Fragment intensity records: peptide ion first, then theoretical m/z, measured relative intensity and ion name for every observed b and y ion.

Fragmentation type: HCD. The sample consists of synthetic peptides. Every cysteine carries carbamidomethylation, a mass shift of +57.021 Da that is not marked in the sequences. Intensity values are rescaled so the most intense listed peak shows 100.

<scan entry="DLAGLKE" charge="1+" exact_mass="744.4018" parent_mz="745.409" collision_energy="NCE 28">
<mass>229.118 276.155 300.155 357.177 389.239 446.261 470.261 517.298 598.356 630.382</mass>
<y>13 77 15 100 11 27 47 28 6 20</y>
<assignment>"b2" "y2" "b3" "b4" "y3" "y4" "b5" "y5" "b6" "y6"</assignment>
</scan>

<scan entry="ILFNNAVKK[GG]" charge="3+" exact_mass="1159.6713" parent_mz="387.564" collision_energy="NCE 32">
<mass>227.175 261.156 389.251 394.225 488.319 559.356 673.399 787.442 934.510</mass>
<y>46 64 100 3 44 42 50 38 10</y>
<assignment>"b2" "y1" "y2" "y6^2+" "y3" "y4" "y5" "y6" "y7"</assignment>
</scan>

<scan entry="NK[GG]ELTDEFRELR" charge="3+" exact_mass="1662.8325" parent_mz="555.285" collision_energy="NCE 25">
<mass>175.119 288.203 300.161 357.188 360.711 425.233 482.746 486.231 533.270 589.812 599.315 654.333 688.826 775.402 815.389 944.432</mass>
<y>2 7 2 16 7 11 3 4 15 30 2 100 5 17 2 2</y>
<assignment>"y1" "y2" "b4^2+" "b2" "y5^2+" "y6^2+" "y7^2+" "b3" "y8^2+" "y9^2+" "b4" "y10^2+" "b10^2+" "y11^2+" "b6" "b7"</assignment>
</scan>

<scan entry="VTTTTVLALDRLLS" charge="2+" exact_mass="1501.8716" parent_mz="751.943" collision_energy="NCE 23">
<mass>201.123 219.134 302.171 332.218 403.219 488.319 504.266 586.338 603.335 642.880 651.885 699.422 716.430 787.456 900.540 999.620 1015.567 1100.667 1171.668 1201.715 1284.752 1302.763</mass>
<y>11 23 1 4 4 7 9 100 39 61 2 36 37 47 55 17 2 9 14 5 34 6</y>
<assignment>"b2" "y2" "b3" "y3" "b4" "y4" "b5" "b11^2+" "b6" "b12^2+" "y12^2+" "b13^2+" "y6" "b8" "b9" "y9" "b10" "y10" "b11" "y11" "b12" "y12"</assignment>
</scan>

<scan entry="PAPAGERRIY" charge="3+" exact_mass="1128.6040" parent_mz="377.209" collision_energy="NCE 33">
<mass>169.097 182.081 304.187 368.709 397.219 432.738 451.266 481.264 516.783 607.367 864.469</mass>
<y>18 4 7 2 2 15 3 100 52 3 2</y>
<assignment>"b2" "y1" "y4^2+" "y5^2+" "y6^2+" "y7^2+" "y3" "y8^2+" "y9^2+" "y4" "y7"</assignment>
</scan>

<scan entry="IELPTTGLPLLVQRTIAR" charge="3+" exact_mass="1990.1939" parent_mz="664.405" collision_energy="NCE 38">
<mass>175.119 243.134 246.156 356.218 359.240 460.288 478.804 535.346 583.872 640.414 668.925 719.449 766.464 769.972 818.499 843.516 875.041 939.562 1166.737</mass>
<y>13 73 1 3 2 3 2 1 37 6 22 43 1 47 100 1 15 11 6</y>
<assignment>"y1" "b2" "y2" "b3" "y3" "y4" "y8^2+" "y9^2+" "y10^2+" "y11^2+" "y12^2+" "y13^2+" "b14^2+" "y14^2+" "y15^2+" "y7" "y16^2+" "y17^2+" "y10"</assignment>
</scan>

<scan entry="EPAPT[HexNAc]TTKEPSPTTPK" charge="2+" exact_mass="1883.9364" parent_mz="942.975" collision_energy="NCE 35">
<mass>147.113 227.103 244.166 298.140 345.213 543.314 593.819 630.346 727.398 856.441 984.536 1085.584 1186.631</mass>
<y>11 7 100 3 13 23 6 6 63 20 22 22 17</y>
<assignment>"y1" "b2" "y2" "b3" "y3" "y5" "y11^2+" "y6" "y7" "y8" "y9" "y10" "y11"</assignment>
</scan>

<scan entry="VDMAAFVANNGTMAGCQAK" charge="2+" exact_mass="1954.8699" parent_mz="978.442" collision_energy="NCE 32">
<mass>147.113 215.103 218.150 346.143 346.208 417.180 488.217 506.239 519.229 563.261 634.298 635.286 734.354 765.338 805.391 866.386 923.407 1037.450 1151.493 1222.530 1321.599 1322.587 1450.645 1468.667 1539.704</mass>
<y>8 16 8 28 11 19 29 17 12 68 56 46 6 30 5 14 43 31 55 100 46 17 4 30 11</y>
<assignment>"y1" "b2" "y2" "b3" "y3" "b4" "b5" "y4" "y10^2+" "y5" "y6" "b6" "b7" "y7" "b8" "y8" "y9" "y10" "y11" "y12" "y13" "b13" "b15" "y14" "y15"</assignment>
</scan>

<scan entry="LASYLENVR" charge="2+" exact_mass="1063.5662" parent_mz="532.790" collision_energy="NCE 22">
<mass>175.119 185.128 272.160 274.187 388.230 397.214 435.224 440.730 476.248 517.273 548.308 630.357 677.350 793.420 880.452 890.462 951.489</mass>
<y>4 56 14 2 8 3 7 21 5 32 5 45 2 22 100 1 20</y>
<assignment>"y1" "b2" "b3" "y2" "y3" "y6^2+" "b4" "y7^2+" "y8^2+" "y4" "b5" "y5" "b6" "y6" "y7" "b8" "y8"</assignment>
</scan>

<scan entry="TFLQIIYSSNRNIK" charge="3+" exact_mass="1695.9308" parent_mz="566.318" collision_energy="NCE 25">
<mass>147.113 249.123 362.207 490.266 491.259 547.801 604.343 668.373 724.915 798.449 818.448 981.511 1094.595 1207.679</mass>
<y>2 24 3 2 4 11 24 37 100 7 2 4 2 1</y>
<assignment>"y1" "b2" "b3" "b4" "y8^2+" "y9^2+" "y10^2+" "y11^2+" "y12^2+" "y13^2+" "y7" "y8" "y9" "y10"</assignment>
</scan>

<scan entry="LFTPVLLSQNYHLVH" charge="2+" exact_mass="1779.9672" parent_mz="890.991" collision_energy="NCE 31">
<mass>156.077 255.145 261.160 362.207 368.229 499.246 505.288 555.788 558.329 612.330 661.864 668.352 671.413 710.391 760.915 782.394 784.497 813.456 871.529 910.453 997.485 1110.569 1223.653 1322.722 1413.753 1419.774 1520.822 1526.837 1625.905</mass>
<y>72 17 70 30 12 4 15 5 11 21 4 9 10 100 32 14 3 3 8 13 77 56 45 12 2 43 7 2 4</y>
<assignment>"y1" "y2" "b2" "b3" "y3" "y8^2+" "y4" "y9^2+" "b5" "y10^2+" "y11^2+" "y5" "b6" "y12^2+" "y13^2+" "y6" "b7" "b14^2+" "b8" "y7" "y8" "y9" "y10" "y11" "b12" "y12" "y13" "b13" "b14"</assignment>
</scan>

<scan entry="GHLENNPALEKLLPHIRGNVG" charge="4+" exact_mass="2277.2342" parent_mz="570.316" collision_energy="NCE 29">
<mass>175.108 195.088 219.111 308.172 333.154 376.712 381.680 417.199 425.238 437.214 444.930 481.780 482.624 502.273 538.322 538.654 551.257 576.669 602.370 614.683 615.357 657.697 658.852 665.300 666.891 695.392 702.052 715.394 723.433 735.075 752.416 758.952 807.478 832.449 833.390 849.469 864.499 921.521 946.474 962.553 1075.637</mass>
<y>4 61 2 20 22 2 22 10 37 8 2 10 10 10 14 59 20 4 20 4 24 8 12 100 33 22 16 8 75 2 8 24 37 4 10 78 4 4 2 14 6</y>
<assignment>"y2" "b2" "b4^2+" "b3" "b6^2+" "y7^2+" "b7^2+" "b8^2+" "y8^2+" "b4" "y12^3+" "y9^2+" "y13^3+" "y5" "y10^2+" "y15^3+" "b5" "y16^3+" "y11^2+" "y17^3+" "y6" "y18^3+" "b12^2+" "b6" "y12^2+" "y19^3+" "b19^3+" "b13^2+" "y13^2+" "b20^3+" "y7" "y14^2+" "y15^2+" "b15^2+" "b8" "y8" "y16^2+" "y17^2+" "b9" "y9" "y10"</assignment>
</scan>